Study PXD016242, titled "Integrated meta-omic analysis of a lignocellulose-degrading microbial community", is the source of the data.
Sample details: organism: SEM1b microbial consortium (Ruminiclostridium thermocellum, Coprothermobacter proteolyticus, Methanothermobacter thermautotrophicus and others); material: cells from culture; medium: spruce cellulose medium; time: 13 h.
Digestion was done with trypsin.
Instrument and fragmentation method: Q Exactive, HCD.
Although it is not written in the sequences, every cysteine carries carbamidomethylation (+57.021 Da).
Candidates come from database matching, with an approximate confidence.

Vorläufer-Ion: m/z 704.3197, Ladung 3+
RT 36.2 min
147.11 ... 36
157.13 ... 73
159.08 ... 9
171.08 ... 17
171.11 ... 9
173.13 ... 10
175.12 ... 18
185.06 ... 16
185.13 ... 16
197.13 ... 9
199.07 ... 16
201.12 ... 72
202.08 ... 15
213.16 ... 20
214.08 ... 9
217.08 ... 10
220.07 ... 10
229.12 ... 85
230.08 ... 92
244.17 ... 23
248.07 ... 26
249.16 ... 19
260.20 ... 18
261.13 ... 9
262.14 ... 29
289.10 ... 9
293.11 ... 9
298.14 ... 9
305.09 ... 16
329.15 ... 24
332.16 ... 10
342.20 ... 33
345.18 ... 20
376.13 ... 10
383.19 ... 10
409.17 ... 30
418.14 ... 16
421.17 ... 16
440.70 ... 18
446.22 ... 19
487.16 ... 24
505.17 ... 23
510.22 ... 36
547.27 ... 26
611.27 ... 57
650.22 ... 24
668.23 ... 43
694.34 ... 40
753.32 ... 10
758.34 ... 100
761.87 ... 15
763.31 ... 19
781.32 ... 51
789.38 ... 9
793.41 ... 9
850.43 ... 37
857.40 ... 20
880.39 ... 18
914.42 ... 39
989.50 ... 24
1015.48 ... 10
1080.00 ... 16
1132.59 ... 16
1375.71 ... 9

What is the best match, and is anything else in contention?
SCGAEYIVESTGVFTTM[+15.9949]DK
ID confidence: 99%
Next best: nothing close

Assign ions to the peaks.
[(147.11, "y1"), (220.07, "a2"), (248.07, "b2"), (262.14, "y2"), (289.10, "int(CGA)"), (305.09, "b3"), (342.20, "int(IVE)"), (345.18, "y3-CH4SO"), (376.13, "b4"), (409.17, "y3"), (418.14, "int(CGAE)"), (421.17, "int(GAEY)"), (446.22, "y4-CH4SO"), (487.16, "b5-H2O"), (505.17, "b5"), (510.22, "y4"), (547.27, "y5-CH4SO"), (611.27, "y5"), (650.22, "b6-H2O"), (668.23, "b6"), (694.34, "y6-CH4SO"), (753.32, "a7"), (758.34, "y6"), (763.31, "b7-H2O"), (781.32, "b7"), (793.41, "y7-CH4SO"), (850.43, "y8-CH4SO"), (857.40, "y7"), (880.39, "b8"), (914.42, "y8"), (1015.48, "y9")]

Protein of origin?
Glyceraldehyde-3-phosphate dehydrogenase (gapA, L7VQV2, Thermoclostridium stercorarium), residues 88 to 106.

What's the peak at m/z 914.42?
m/z 914.42 represents y8, namely the last 8 residues (GVFTTMDK), charge 1+.

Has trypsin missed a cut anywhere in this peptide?
No missed cleavages.